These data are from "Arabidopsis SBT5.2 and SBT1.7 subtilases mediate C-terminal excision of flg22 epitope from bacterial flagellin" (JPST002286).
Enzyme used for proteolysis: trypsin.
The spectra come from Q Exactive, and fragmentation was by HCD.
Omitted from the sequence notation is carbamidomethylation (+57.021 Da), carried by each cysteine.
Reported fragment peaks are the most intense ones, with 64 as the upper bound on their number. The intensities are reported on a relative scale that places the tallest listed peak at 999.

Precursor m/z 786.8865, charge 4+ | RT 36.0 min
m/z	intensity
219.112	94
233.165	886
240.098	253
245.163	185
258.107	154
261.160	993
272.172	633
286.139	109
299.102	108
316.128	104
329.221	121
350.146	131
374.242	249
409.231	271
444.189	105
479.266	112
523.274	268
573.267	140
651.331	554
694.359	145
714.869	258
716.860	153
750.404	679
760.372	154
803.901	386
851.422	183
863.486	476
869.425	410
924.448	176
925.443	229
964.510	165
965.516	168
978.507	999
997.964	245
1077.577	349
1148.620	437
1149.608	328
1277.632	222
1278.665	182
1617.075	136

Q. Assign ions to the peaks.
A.
978.507 → y8
261.160 → b2
233.165 → a2
750.404 → y6
272.172 → y2
651.331 → y5
863.486 → y7
1148.620 → y10
869.425 → y15^2+
803.901 → y14^2+
1077.577 → y9
409.231 → y3
523.274 → y4
240.098 → internal-EQ-18
374.242 → b3
997.964 → y17^2+
851.422 → b8
924.448 → y24^3+
965.516 → b9 isotope
964.510 → b9
760.372 → y13^2+
258.107 → internal-EQ
694.359 → y12-18^2+
286.139 → internal-DGL
444.189 → internal-WEQ
316.128 → internal-WE
219.112 → internal-FA

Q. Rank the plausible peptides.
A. FLIFASDGLWEQMSNQEAVDIVQNHPR
Chance of being right: 99%

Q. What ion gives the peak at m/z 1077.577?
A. m/z: 1077.577 | Ion: y9 | Description: the last 9 residues (VDIVQNHPR), charge 1+

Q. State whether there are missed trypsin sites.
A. The peptide contains none.